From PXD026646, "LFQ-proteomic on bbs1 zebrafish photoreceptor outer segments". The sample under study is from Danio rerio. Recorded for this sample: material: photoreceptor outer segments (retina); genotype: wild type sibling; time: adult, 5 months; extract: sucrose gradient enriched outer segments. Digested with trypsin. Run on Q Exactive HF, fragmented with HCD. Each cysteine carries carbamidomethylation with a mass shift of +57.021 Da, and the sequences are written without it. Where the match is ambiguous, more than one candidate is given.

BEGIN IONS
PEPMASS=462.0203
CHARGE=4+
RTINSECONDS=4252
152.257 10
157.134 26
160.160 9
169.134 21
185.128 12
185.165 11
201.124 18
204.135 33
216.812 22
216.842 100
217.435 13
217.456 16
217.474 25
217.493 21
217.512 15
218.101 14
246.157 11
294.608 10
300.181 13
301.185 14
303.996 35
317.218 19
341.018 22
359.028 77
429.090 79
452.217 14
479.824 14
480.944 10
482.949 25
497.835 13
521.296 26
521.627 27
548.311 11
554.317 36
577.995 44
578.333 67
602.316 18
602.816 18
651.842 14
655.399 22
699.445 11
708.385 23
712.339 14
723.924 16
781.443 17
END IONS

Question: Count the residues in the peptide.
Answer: It contains 17 residues.

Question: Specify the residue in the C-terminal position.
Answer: That is lysine (K).

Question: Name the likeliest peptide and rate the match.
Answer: LAVDHEAVRPDLVILGK - confident, 99%

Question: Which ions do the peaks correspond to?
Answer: a2 (157.134), b2 (185.128), y2 (204.135), y3 (317.218), y13+++ (482.949), y14+++ (521.296), y14+++ 13C (521.627), y15+++ (554.317), y16+++ (577.995), y16+++ 13C (578.333), b11++ (602.316), b11++ 13C (602.816), y12++ (655.399), b13++ (708.385), y13++ (723.924), y14++ (781.443)

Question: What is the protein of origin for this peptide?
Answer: Ornithine aminotransferase, mitochondrial isoform X1 (oat, A0AC58GW67), residues 281 to 297.

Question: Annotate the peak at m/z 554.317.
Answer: m/z 554.317 corresponds to y15+++, i.e. the last 15 residues (VDHEAVRPDLVILGK), charge 3+.

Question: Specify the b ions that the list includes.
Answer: b2, b11 and b13.

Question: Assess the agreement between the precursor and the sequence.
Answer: The expected m/z is 462.0203, making the error +0.1 ppm.